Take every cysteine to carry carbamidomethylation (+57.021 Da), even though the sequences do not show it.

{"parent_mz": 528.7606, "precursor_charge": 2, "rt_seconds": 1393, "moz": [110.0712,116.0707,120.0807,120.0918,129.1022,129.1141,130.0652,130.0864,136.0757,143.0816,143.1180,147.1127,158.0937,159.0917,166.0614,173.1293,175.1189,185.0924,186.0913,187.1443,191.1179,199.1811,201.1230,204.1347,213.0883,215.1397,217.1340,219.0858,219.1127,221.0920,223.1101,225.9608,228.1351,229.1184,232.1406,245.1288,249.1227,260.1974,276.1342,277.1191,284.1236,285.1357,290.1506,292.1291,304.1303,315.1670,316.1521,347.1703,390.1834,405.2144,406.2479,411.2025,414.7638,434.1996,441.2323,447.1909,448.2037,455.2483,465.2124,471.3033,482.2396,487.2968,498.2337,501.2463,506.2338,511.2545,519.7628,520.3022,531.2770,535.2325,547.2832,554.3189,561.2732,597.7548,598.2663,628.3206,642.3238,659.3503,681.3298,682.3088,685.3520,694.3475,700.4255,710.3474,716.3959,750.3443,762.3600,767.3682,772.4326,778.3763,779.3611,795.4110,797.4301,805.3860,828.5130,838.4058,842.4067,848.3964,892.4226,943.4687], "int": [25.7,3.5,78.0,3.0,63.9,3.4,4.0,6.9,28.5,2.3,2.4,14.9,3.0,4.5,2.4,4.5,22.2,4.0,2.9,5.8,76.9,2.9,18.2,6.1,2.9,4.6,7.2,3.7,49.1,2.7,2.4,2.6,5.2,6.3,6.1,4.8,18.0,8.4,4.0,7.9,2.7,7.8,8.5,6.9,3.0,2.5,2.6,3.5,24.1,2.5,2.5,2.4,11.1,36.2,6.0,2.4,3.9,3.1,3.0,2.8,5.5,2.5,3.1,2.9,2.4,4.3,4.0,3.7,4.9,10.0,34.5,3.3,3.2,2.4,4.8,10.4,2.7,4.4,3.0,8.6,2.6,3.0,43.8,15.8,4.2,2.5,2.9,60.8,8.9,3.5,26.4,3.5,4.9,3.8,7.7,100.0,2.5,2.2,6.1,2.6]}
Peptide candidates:
  AFAGYLGSDR - confident, 99%
Theoretical neutral mass: 1055.5036 Da | Intensity explained: 49% | Bonds covered: 7 of 9 | Precursor neutral mass: 1055.507 Da | Order taken from the database: A1-F2, G7-S8
Ions assigned:
F immonium: 120.0807
R immonium: 129.1141
Y immonium: 136.0757
y1-NH3: 158.0937
y1: 175.1189
a2: 191.1179
b2: 219.1127
GY internal: 221.0920
FAG internal: 276.1342
b3: 290.1506
AGY internal: 292.1291
b4: 347.1703
AGYL internal: 405.2144
y4: 434.1996
y5: 547.2832
y6: 710.3474
y7-NH3: 750.3443
b8: 767.3682
y8: 838.4058

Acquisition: Species of origin: Scophthalmus maximus. Proteolysis: trypsin. The instrument was Q Exactive HF, and the fragmentation method was HCD.